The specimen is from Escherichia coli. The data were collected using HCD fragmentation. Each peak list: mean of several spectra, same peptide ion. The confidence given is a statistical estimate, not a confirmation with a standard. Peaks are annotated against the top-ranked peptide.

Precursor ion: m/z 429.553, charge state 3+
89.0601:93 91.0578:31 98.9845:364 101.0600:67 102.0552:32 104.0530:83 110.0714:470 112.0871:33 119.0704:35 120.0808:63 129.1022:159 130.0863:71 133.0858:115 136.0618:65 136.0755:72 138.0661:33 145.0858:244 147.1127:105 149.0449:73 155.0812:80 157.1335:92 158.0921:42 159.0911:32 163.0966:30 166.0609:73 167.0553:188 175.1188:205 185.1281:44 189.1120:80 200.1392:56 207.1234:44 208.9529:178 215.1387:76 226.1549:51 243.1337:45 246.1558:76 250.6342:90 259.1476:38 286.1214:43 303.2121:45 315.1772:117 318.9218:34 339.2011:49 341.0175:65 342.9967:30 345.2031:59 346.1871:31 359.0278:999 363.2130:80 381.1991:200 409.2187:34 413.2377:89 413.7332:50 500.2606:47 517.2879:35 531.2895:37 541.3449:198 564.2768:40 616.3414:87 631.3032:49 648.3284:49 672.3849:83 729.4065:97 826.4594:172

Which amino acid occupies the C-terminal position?
Arginine, symbol R.

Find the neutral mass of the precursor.
M = (m/z − 1.00728) × 3 = 1285.637 Da.

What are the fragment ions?
  104.0530 M immonium
  110.0714 H immonium
  112.0871 R-NH3 immonium
  158.0921 y1-NH3
  175.1188 y1
  226.1549 b2
  246.1558 y2
  250.6342 b5-NH3++
  259.1476 b5++
  286.1214 internal PGM
  315.1772 y3-H3PO4
  345.2031 b3-H2O
  346.1871 b3-NH3
  363.2130 b3
  413.7332 y8-H3PO4++
  500.2606 b5-NH3
  517.2879 b5
  541.3449 y5-H3PO4
  631.3032 b6-NH3
  648.3284 b6
  672.3849 y6-H3PO4
  729.4065 y7-H3PO4
  826.4594 y8-H3PO4

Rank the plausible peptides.
1) KPHPGMLLS(ph)AR: 99%

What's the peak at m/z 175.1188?
What appears at m/z 175.1188 is y1, namely the last residue (R), charge 1+.